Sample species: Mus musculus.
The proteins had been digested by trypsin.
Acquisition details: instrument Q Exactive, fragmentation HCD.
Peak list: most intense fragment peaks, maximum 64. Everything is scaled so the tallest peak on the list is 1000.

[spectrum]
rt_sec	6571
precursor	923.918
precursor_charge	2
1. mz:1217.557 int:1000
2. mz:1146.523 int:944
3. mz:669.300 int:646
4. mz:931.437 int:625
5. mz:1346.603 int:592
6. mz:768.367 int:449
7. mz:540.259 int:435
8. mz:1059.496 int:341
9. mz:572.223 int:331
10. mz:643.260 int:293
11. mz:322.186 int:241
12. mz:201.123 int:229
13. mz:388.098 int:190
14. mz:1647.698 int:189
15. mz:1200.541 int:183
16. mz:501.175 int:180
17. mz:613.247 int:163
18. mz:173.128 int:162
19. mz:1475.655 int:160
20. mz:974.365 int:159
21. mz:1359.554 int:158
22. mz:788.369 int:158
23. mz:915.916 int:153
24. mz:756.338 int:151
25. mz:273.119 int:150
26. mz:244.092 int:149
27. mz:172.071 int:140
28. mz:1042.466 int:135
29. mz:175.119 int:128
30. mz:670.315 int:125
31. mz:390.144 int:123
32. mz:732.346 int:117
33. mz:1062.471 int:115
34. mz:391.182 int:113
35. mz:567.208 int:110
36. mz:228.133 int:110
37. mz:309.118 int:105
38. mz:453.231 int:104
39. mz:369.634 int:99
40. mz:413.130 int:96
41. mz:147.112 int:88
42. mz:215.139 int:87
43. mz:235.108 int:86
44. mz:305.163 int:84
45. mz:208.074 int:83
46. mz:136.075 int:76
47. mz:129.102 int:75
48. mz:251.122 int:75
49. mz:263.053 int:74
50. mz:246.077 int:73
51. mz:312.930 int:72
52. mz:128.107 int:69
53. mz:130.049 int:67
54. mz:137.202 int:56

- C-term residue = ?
  Arginine, i.e. R.

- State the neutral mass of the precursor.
  Multiplying (m/z − 1.00728) by 2 gives a neutral mass of 1845.821 Da.

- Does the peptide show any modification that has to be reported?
  No modifications to list.

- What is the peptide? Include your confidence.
  VTGNEEASQYVESMFR 99%

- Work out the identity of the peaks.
  m/z 136.075: imm Y
m/z 172.071: internal-GN
m/z 173.128: a2
m/z 175.119: y1
m/z 201.123: b2
m/z 244.092: internal-NE
m/z 273.119: internal-TGN
m/z 305.163: y2-NH3
m/z 322.186: y2
m/z 453.231: y3
m/z 540.259: y4
m/z 613.247: b6-NH3
m/z 669.300: y5
m/z 768.367: y6
m/z 931.437: y7
m/z 1042.466: y8-NH3
m/z 1059.496: y8
m/z 1146.523: y9
m/z 1200.541: y10-NH3
m/z 1217.557: y10
m/z 1346.603: y11
m/z 1475.655: y12

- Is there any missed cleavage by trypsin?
  No site was missed.